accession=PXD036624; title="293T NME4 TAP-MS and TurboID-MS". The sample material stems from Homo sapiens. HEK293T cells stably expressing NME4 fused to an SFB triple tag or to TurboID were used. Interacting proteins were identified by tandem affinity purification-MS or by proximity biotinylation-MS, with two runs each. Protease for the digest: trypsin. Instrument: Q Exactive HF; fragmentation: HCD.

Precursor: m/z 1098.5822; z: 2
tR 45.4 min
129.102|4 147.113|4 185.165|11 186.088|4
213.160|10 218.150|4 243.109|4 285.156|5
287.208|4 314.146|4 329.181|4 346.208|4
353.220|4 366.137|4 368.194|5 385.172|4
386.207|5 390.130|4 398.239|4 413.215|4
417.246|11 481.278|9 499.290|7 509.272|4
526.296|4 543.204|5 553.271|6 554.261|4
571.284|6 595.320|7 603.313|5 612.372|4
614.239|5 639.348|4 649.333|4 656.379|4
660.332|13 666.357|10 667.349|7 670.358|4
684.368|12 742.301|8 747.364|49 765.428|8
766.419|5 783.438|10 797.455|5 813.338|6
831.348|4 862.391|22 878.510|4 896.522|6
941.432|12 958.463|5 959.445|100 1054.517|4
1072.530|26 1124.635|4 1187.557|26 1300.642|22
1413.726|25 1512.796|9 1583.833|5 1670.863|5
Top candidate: LVGQGASAVLLDLPN(deam)SGGEAQAK, near certain
Theoretical neutral mass: 2195.1434 Da | Mass error: +2.9 ppm | Matched intensity: 80% | Cleavages seen: 18 of 22 | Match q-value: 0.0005 | Protein: 3-hydroxyacyl-CoA dehydrogenase type-2 (HSD17B10, Q99714) | Residues: 30-52 | Protein's organism: Homo sapiens | Precursor neutral mass: 2195.150 Da
Marked peaks: 959.445 (y10); 747.364 (y8); 1187.557 (y12); 1072.530 (y11); 1413.726 (y14); 862.391 (y9); 1300.642 (y13); 660.332 (y7); 684.368 (b8); 941.432 (y10-H2O); 185.165 (a2); 417.246 (y4); 213.160 (b2); 783.438 (b9); 666.357 (b8-H2O); 1512.796 (y15); 765.428 (b9-H2O); 595.320 (b7-H2O); 667.349 (b8-NH3); 896.522 (b10); 543.204 (internal PN(deam)SGGE); 1670.863 (y17); 603.313 (y6); 1583.833 (y16); 285.156 (internal VGQ); 398.239 (b4); 329.181 (y3-NH3); 346.208 (y3); 218.150 (y2); 509.272 (b6-NH3); 243.109 (internal GQG); 314.146 (internal GQGA); 878.510 (b10-H2O); 147.113 (y1); 186.088 (internal GQ); 129.102 (y1-H2O); 1054.517 (y11-H2O); 526.296 (b6); 1124.635 (b12)